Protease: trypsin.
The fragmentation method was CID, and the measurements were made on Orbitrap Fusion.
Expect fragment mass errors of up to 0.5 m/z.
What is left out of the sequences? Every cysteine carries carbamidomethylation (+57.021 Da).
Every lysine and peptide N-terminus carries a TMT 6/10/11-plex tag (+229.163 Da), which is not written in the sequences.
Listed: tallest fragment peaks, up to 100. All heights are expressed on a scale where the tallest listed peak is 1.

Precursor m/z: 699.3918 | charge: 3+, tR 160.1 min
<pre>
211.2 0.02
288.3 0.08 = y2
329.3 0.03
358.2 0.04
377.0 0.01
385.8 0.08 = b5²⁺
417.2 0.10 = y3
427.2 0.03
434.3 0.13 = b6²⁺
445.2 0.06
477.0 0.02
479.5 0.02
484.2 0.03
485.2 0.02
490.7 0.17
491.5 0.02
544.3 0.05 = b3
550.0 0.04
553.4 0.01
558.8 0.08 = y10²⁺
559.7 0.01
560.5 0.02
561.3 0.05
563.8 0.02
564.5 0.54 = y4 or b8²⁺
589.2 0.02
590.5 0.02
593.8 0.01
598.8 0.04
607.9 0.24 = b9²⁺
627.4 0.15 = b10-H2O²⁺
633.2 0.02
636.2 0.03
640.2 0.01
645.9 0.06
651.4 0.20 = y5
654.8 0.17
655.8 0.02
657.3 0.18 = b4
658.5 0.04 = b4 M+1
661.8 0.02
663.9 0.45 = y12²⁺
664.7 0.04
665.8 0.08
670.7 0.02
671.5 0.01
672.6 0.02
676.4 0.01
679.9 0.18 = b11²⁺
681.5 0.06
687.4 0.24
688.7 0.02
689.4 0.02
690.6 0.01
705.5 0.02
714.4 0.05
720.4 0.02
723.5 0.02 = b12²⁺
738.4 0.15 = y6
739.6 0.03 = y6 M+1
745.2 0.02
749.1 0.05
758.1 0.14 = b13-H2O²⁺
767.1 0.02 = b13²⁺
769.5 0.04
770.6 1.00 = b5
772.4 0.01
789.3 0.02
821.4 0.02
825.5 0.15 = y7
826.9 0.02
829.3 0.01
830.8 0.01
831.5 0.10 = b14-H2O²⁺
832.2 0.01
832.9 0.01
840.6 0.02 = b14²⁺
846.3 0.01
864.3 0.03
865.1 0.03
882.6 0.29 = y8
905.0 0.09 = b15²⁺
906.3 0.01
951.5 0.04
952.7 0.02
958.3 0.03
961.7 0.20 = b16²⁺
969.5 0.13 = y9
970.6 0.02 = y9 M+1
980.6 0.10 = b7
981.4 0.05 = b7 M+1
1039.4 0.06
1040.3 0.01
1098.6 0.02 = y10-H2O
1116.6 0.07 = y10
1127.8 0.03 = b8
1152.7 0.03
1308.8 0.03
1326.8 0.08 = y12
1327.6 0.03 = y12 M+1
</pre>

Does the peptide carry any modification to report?
Negative.

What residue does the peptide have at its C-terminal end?
Arginine (R)

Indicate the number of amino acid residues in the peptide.
Number of residues: 17.

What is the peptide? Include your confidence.
SLNLLPIFSGSSSFEIR (0.99)

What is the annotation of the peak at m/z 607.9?
Peak m/z 607.9 -> b9²⁺: the first 9 residues (SLNLLPIFS), charge 2+.

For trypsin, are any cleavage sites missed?
No.

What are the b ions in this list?
b3, b4, b5, b6, b7, b8, b9, b11, b12, b13, b14, b15 and b16.

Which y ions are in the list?
y2, y3, y5, y6, y7, y8, y9, y10 and y12.